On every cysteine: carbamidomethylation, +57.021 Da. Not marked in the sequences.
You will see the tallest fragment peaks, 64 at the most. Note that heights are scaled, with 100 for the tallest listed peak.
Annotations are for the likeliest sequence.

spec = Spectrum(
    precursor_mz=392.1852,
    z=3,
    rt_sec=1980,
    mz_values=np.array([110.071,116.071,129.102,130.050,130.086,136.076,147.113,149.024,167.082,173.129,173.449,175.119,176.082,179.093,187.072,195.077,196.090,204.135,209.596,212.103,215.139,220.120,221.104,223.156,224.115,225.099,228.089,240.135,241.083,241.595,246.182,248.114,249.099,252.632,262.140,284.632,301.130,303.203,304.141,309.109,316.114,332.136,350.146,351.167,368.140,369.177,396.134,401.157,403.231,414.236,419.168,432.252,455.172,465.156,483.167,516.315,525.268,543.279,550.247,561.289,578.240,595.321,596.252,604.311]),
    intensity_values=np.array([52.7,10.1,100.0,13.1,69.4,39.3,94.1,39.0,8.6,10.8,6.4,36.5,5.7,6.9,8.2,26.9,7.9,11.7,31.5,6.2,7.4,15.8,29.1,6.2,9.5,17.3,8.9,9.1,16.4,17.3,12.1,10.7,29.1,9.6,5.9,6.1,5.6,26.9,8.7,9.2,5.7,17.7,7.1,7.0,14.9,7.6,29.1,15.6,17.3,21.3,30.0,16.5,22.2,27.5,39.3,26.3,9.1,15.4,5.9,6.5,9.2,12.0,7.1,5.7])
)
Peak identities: 147.113 [y1+], 246.182 [y2+], 303.203 [y3+], 561.289 [y5+], 129.102 [y1-H2O+], 130.086 [y1-NH3+], 414.236 [y4-H2O+], 543.279 [y5-H2O+], 350.146 [b3-CH4SO+], 396.134 [b3-H2O+], 483.167 [b4-H2O+], 596.252 [b5-H2O+], 316.114 [internal EEG], 110.071 [immonium H]
Candidate sequences:
- EM(ox)HSLEEGVK - 99%
Calculated monoisotopic mass: 1173.5336 Da
Mass error: +0.2 ppm
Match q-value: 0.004
Protein match: ADP-L-glycero-D-manno-heptose-6-epimerase (hldD, Q8RIA5)
Location: 309-318
Species: Fusobacterium nucleatum
Precursor neutral mass: 1173.534 Da
Residues the ladder does not order: E1-L5

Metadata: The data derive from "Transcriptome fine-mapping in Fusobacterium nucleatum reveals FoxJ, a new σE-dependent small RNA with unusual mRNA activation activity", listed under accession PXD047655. In terms of species, the sample is from Fusobacterium nucleatum subsp. nucleatum ATCC 23726. The sample: strain: ATCC 23726; material: cells; genome: NZ_CP028109.1. Proteins were digested with trypsin. Acquired on Orbitrap Fusion with HCD.